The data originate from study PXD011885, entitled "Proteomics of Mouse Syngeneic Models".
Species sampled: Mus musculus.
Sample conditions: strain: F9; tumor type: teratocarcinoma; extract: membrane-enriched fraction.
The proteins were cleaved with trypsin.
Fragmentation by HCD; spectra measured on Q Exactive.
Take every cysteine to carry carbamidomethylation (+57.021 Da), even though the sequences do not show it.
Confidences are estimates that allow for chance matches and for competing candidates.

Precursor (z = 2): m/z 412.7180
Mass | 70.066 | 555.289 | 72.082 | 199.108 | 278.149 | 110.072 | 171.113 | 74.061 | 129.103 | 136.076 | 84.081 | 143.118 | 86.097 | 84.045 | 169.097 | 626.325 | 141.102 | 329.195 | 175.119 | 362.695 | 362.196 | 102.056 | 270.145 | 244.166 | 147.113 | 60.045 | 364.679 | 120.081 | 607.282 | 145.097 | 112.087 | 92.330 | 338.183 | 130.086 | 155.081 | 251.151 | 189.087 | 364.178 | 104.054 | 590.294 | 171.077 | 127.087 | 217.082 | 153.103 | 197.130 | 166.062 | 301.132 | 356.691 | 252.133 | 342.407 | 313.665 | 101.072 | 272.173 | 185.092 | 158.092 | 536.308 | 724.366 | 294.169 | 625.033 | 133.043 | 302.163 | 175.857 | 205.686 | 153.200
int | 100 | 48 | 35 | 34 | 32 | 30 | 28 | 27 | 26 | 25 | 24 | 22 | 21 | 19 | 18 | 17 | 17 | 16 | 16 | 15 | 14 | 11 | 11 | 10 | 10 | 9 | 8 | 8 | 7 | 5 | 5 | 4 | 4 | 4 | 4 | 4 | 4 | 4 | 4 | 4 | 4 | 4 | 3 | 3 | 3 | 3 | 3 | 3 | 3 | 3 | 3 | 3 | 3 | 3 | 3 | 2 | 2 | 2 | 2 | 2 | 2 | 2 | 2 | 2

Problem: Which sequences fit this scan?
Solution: TPAPEGPR (prob. 99%)

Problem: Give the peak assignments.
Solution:
m/z 70.066: immonium P
m/z 74.061: a1
m/z 84.045: immonium E-H2O
m/z 102.056: immonium E
m/z 112.087: immonium R-NH3
m/z 127.087: internal-GP-CO
m/z 141.102: internal-PA-CO
m/z 155.081: internal-GP
m/z 158.092: y1-NH3
m/z 169.097: internal-PA
m/z 171.113: a2
m/z 175.119: y1
m/z 199.108: b2
m/z 252.133: b3-H2O
m/z 270.145: b3
m/z 272.173: y2
m/z 278.149: y5²⁺
m/z 313.665: y6²⁺
m/z 329.195: y3
m/z 362.196: y7²⁺
m/z 555.289: y5
m/z 626.325: y6

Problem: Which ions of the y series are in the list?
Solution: y1, y2, y3, y5, y6 and y7.

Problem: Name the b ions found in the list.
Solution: b2 and b3.

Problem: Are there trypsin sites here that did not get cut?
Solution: No.